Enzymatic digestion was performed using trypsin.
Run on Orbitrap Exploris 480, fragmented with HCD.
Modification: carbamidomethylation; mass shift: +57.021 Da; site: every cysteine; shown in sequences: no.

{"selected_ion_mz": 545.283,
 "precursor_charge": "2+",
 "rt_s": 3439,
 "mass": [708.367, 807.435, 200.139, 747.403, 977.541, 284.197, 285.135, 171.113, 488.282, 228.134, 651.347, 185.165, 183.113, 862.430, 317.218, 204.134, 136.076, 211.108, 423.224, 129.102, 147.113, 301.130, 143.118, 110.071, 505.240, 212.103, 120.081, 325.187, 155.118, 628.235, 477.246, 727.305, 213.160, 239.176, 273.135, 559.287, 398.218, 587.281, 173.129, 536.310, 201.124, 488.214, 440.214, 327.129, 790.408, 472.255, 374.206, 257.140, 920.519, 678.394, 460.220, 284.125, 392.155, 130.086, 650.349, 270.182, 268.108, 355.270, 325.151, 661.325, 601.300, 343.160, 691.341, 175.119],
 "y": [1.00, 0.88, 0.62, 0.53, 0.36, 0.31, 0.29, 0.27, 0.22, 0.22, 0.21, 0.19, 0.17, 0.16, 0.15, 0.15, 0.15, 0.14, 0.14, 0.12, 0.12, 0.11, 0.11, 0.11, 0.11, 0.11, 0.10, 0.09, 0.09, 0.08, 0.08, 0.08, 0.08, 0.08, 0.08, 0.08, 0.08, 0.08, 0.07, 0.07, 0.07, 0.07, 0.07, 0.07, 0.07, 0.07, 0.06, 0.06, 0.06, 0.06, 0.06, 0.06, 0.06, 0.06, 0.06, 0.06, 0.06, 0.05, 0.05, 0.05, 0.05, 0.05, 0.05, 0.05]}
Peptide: NLDPNLFEK
Certainty: almost certain
Theoretical neutral mass: 1088.5502 Da; Explained intensity: 30%; Backbone bonds with an ion: 6 of 8; Measured neutral mass: 1088.551 Da; Cleavage: one end was not made by the enzyme; Residues the ladder does not order: N1-L2, F7-E8
Peak identities: 147.113 (y1); 423.224 (y3); 536.310 (y4); 650.349 (y5); 747.403 (y6); 374.206 (y6++); 862.430 (y7); 228.134 (b2); 343.160 (b3); 440.214 (b4); 129.102 (y1-H2O); 130.086 (y1-NH3); 211.108 (b2-NH3); 325.151 (b3-H2O); 200.139 (a2); 325.187 (internal PNL); 327.129 (internal DPN); 472.255 (internal PNLF); 601.300 (internal PNLFE); 120.081 (F immonium)